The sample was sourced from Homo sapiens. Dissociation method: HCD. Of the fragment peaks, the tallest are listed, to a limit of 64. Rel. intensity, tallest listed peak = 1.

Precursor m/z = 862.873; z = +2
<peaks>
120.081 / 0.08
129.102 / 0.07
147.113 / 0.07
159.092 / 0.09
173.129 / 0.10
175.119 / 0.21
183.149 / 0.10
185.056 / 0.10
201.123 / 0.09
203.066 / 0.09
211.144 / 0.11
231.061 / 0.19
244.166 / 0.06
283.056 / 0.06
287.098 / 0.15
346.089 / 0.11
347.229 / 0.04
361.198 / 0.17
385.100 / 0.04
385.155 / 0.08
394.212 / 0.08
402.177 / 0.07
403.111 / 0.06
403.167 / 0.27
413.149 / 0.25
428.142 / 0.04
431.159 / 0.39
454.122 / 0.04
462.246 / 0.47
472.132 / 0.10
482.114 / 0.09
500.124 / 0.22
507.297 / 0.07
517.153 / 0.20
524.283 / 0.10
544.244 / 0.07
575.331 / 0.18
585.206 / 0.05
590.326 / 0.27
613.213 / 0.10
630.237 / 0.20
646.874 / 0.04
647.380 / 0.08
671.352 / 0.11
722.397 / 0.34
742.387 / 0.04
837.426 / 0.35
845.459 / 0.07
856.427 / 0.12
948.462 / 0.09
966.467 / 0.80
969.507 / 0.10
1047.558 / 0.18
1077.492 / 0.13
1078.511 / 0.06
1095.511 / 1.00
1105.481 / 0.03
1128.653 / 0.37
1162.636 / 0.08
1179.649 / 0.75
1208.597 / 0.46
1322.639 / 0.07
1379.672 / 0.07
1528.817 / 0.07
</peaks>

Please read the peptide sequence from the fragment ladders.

The neutral mass calculated from the precursor m/z 862.873 and charge 2+ is 1723.731 Da.

The y series goes from the C-terminus, and its starting value is water plus a proton (19.018):
y1 175.119: +156.101 = R
y2 361.198: +186.079 = W
y3 462.246: +101.048 = T
y4 575.331: +113.085 = L/I
y5 722.397: +147.066 = F
y6 837.426: +115.029 = D
y7 966.467: +129.041 = E
y8 1095.511: +129.044 = E
y9 1208.597: +113.086 = L/I
y10 1322.639: +114.042 = N
y11 1379.672: +57.033 = G
Subtract the last y ion from the whole peptide (MH+): 345.07 = unidentified residues

b series from the N-terminal end, starting value H+ (1.007):
b2 231.061: +230.054 = a gap consistent with D + D
b3 346.089: +115.028 = D
b4 403.111: +57.022 = G
b5 517.153: +114.042 = N
b6 630.237: +113.084 = L/I

Result: <230.054>DGNLEEDFLTWR, incomplete where a mass is shown. Read L as L or I.

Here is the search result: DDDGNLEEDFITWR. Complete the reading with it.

- DD: calculated 230.054, observed 230.054
Calculated mass 1723.733 Da; observed 1723.731 Da.

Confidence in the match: secure, 99%
What each peak is: 120.08 [imm. F]; 159.09 [imm. W]; 175.12 [y1]; 203.07 [a2]; 231.06 [b2]; 287.10 [DGN internal]; 346.09 [b3]; 361.20 [y2]; 385.10 [b4-H2O]; 403.11 [b4]; 462.25 [y3]; 500.12 [b5-NH3]; 517.15 [b5]; 575.33 [y4]; 613.21 [b6-NH3]; 630.24 [b6]; 722.40 [y5]; 837.43 [y6]; 948.46 [y7-H2O]; 966.47 [y7]; 1077.49 [y8-H2O]; 1095.51 [y8]; 1208.60 [y9]; 1322.64 [y10]; 1379.67 [y11]